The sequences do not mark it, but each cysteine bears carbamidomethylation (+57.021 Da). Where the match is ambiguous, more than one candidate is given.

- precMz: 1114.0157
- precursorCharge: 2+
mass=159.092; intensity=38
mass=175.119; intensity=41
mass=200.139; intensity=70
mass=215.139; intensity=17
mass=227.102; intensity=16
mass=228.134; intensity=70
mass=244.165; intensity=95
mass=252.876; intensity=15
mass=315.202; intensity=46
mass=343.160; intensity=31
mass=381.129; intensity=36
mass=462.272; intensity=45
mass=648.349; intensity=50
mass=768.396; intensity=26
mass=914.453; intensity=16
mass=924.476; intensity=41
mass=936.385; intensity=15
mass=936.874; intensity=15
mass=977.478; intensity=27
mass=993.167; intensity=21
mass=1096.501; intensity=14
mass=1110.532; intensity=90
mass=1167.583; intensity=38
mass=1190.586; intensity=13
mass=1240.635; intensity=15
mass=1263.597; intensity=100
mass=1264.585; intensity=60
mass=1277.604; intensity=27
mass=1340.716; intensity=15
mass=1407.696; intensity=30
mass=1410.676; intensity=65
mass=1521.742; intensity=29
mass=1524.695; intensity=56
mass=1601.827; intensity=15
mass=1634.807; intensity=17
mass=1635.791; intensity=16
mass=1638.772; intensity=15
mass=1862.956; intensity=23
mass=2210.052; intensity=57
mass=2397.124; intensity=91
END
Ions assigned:
244.165,y2
315.202,y3
462.272,y4
648.349,y5
977.478,y8
1263.597,y11
1410.676,y12
1524.695,y13
228.134,b2
343.160,b3
200.139,a2
159.092,Imm-W
Putative peptide: NIDCSLNFGTQEEAWFAPK
Posterior probability: 0.90
Modifications: only the fixed ones; Elemental formula: C99H143N25O32S; Calculated monoisotopic mass: 2226.0052 Da; Precursor error: +5.2 ppm; Intensity explained: 46%; Backbone bonds with an ion: 10 of 18; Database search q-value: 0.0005; Neutral mass: 2226.017 Da; Residues whose order the peaks leave open: N1-I2, C4-L6, G9-Q11, E12-A14, P18-K19

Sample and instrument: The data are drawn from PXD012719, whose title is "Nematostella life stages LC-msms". Sample organism: Nematostella vectensis. Enzymatic digestion was performed using trypsin. Measurements were performed with Q Exactive as the instrument. These are deconvoluted peaks, so an ion of higher charge, the precursor included, can appear at its 1+ m/z.